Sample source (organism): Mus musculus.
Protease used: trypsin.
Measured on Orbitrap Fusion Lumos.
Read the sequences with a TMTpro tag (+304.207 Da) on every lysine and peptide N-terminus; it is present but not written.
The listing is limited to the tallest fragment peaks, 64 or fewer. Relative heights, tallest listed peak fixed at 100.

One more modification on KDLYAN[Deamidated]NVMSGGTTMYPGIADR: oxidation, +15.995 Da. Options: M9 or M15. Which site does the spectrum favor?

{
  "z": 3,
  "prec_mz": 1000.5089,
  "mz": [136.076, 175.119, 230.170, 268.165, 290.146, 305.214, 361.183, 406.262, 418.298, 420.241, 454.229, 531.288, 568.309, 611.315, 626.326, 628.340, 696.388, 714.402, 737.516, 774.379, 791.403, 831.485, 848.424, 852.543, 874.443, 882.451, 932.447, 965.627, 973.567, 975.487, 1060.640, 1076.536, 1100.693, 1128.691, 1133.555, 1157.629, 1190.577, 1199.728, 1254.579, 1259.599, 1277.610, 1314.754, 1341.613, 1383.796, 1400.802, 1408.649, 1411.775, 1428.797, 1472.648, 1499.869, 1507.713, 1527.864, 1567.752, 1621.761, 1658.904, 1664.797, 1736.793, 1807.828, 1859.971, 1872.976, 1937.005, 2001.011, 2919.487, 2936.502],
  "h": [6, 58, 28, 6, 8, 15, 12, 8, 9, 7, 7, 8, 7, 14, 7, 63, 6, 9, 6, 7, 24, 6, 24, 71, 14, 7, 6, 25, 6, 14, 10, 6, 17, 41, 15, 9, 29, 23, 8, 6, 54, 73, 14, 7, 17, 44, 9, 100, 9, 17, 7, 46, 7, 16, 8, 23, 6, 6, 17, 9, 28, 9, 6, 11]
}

Position of the modification: M15. Written out: KDLYAN[Deamidated]NVMSGGTTM[Oxidation]YPGIADR. Compatible with y_13 at 1341.613, b_9 at 1658.904 and b_12 at 1859.971: M15. Not compatible: M9.

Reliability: 90%
Close rivals: KDLYANN[Deamidated]VMSGGTTM[Oxidation]YPGIADR - 10%
Peak labels, taking the likeliest candidate: 1428.797 -> b_7 | 1314.754 -> b_6 | 852.543 -> b_2 | 628.340 -> y_6 | 175.119 -> y_1 | 1277.610 -> y_13-CH4SO | 1527.864 -> b_8 | 1408.649 -> y_14-CH4SO | 1128.691 -> b_4 | 1190.577 -> y_12-CH4SO | 965.627 -> b_3 | 791.403 -> y_7 | 1199.728 -> b_5 | 1499.869 -> a_8 | 1100.693 -> a_4 | 1400.802 -> a_7 | 1859.971 -> b_12 | 1621.761 -> y_16-CH4SO | 305.214 -> tag ion | 1133.555 -> y_11-CH4SO | 975.487 -> y_9-CH4SO | 1341.613 -> y_13 | 874.443 -> y_8-CH4SO | 611.315 -> y_6-NH3 | 361.183 -> y_3 | 1411.775 -> b_7-NH3 | 1472.648 -> y_14 | 531.288 -> y_5 | 290.146 -> y_2 | 1658.904 -> b_9 | 1254.579 -> y_12 | 454.229 -> int(PGIAD) | 774.379 -> y_7-NH3 | 1507.713 -> y_15-CH4SO | 1076.536 -> y_10-CH4SO | 268.165 -> int(PGI) | 1807.828 -> y_18-CH4SO | 136.076 -> Imm-Y | 737.516 -> b_1 | 1736.793 -> y_17-CH4SO